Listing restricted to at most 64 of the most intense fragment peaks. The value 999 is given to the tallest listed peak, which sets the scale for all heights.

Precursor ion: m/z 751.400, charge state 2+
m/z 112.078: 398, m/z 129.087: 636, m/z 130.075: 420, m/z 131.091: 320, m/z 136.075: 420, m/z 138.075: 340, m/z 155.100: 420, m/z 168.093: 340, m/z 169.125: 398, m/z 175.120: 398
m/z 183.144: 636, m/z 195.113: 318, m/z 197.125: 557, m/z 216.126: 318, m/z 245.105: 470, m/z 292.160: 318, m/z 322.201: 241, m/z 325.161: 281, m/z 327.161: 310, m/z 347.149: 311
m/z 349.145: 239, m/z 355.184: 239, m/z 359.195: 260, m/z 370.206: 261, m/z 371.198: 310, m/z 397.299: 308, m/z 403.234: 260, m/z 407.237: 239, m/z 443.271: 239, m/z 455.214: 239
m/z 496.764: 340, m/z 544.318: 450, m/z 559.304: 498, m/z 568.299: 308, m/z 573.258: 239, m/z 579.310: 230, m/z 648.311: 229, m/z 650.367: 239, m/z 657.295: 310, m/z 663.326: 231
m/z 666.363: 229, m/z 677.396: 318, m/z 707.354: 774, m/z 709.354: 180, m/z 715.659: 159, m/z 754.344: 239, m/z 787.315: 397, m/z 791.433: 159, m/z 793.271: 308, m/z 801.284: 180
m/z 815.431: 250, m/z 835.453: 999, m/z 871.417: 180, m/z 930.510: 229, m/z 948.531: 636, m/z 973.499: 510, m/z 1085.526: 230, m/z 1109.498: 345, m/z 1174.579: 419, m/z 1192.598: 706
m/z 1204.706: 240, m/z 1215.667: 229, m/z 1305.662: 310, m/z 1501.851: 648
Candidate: VPLDELQGYLAQR - near certain
Chemical formula: C67H108N18O21
Bond coverage: 6 of 12
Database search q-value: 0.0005
Protein: Glycine--tRNA ligase (glyQS, Q8NNC6)
Location: 445-457
Taxon: Corynebacterium glutamicum
Precursor neutral mass: 1500.785 Da
Labelled peaks: 835.453 is y7 | 1192.598 is y10 | 948.531 is y8 | 197.125 is b2 | 136.075 is immonium Y | 1174.579 is y10-H2O | 175.120 is y1 | 1305.662 is y11 | 568.299 is internal PLDEL | 407.237 is b4-H2O | 455.214 is internal PLDE | 650.367 is y5

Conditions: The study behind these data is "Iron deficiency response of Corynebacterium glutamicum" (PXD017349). Taxon: Corynebacterium glutamicum ATCC 13032. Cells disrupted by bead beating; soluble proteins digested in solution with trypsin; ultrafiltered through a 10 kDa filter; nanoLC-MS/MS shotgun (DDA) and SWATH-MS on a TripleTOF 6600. Recorded for this sample: strain: ATCC 13032; genotype: wild type; material: cells; medium: glucose minimal medium; time: late exponential phase; treatment: regular iron; dose: 36 µM iron. Digestion: trypsin. Data were collected on TripleTOF 6600.